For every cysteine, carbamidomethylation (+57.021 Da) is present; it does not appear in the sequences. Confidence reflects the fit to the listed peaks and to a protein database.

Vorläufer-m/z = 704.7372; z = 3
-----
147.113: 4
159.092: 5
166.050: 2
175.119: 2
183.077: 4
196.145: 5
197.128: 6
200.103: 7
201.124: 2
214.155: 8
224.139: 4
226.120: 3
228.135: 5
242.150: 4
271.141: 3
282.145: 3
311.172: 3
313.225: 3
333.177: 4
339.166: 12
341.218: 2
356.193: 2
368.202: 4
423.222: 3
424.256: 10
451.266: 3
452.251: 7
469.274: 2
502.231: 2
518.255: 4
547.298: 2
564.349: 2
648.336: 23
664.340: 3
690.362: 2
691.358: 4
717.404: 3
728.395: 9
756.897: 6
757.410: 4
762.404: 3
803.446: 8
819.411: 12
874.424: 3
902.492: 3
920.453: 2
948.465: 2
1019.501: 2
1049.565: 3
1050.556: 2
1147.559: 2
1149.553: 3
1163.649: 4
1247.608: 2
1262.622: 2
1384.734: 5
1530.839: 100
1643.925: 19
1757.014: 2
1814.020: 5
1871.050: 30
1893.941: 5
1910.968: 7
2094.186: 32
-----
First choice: QLGGLLPGGRPPQLPLGQGEK 99%
Modified residues: none
Calculated monoisotopic mass: 2111.1851 Da
Error: +2.2 ppm
Matched intensity: 56%
Bonds covered: 11 of 20
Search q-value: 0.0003
Organism: Sordaria macrospora
Neutral mass: 2111.190 Da
Labelled peaks:
-----
147.113: 4 y1
159.092: 5 unknown
166.050: 2 unknown
175.119: 2 unknown
183.077: 4 unknown
196.145: 5 unknown
197.128: 6 unknown
200.103: 7 unknown
201.124: 2 unknown
214.155: 8 a2
224.139: 4 b2-H2O
226.120: 3 PQ internal
228.135: 5 LGG internal
242.150: 4 b2
271.141: 3 unknown
282.145: 3 b3-NH3
311.172: 3 unknown
313.225: 3 unknown
333.177: 4 y3
339.166: 12 b4-NH3
341.218: 2 LGGL internal
356.193: 2 b4
368.202: 4 PGGR internal
423.222: 3 unknown
424.256: 10 unknown
451.266: 3 b5-H2O
452.251: 7 b5-NH3
469.274: 2 b5
502.231: 2 unknown
518.255: 4 y5
547.298: 2 unknown
564.349: 2 b6-H2O
648.336: 23 unknown
664.340: 3 unknown
690.362: 2 unknown
691.358: 4 unknown
717.404: 3 y14++
728.395: 9 y7
756.897: 6 unknown
757.410: 4 y15-NH3++
762.404: 3 unknown
803.446: 8 unknown
819.411: 12 unknown
874.424: 3 unknown
902.492: 3 unknown
920.453: 2 unknown
948.465: 2 unknown
1019.501: 2 unknown
1049.565: 3 y10-NH3
1050.556: 2 unknown
1147.559: 2 unknown
1149.553: 3 unknown
1163.649: 4 y11
1247.608: 2 unknown
1262.622: 2 unknown
1384.734: 5 unknown
1530.839: 100 y15
1643.925: 19 y16
1757.014: 2 y17
1814.020: 5 y18
1871.050: 30 y19
1893.941: 5 unknown
1910.968: 7 unknown
2094.186: 32 unknown
-----

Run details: The biological material was derived from Sordaria macrospora. Digestion: trypsin. The data come from Q Exactive HF. The software merged each recognised isotope cluster into one peak at charge 1.